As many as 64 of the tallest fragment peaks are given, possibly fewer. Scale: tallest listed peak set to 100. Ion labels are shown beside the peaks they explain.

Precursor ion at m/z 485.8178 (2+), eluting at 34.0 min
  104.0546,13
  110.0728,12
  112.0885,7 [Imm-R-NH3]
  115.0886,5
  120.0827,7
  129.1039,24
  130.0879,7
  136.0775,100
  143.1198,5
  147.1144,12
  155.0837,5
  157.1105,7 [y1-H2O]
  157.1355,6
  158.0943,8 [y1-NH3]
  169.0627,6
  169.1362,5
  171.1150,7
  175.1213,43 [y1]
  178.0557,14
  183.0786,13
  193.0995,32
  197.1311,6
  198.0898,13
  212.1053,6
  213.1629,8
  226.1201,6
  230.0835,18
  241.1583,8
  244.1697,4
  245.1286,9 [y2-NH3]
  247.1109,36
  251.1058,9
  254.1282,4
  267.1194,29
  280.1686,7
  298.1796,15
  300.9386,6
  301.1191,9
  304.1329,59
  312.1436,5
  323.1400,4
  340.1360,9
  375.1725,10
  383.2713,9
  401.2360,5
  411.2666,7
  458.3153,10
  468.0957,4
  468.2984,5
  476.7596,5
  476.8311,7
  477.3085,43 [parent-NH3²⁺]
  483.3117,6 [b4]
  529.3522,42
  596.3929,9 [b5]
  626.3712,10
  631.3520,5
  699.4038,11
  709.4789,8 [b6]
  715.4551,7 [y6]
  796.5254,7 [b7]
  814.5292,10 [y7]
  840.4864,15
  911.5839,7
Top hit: RVVQILSR
Match probability: 0.90
Mods: none; Elemental formula: C42H79N15O11; Calculated monoisotopic mass: 969.6083 Da; Mass error: +13.1 ppm; Bond coverage: 6 of 7; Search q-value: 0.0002; Organism: Leuconostoc gelidum; Measured neutral mass: 969.621 Da; Order not shown by the fragments: V3-Q4

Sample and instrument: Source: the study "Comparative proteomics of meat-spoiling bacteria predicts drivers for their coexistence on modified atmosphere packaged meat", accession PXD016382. Sample details: material: bacterial cells; medium: meat simulation medium; time: exponential growth phase. Peptides were generated by digestion with trypsin. The fragmentation method was HCD, and the measurements were made on Q Exactive HF-X.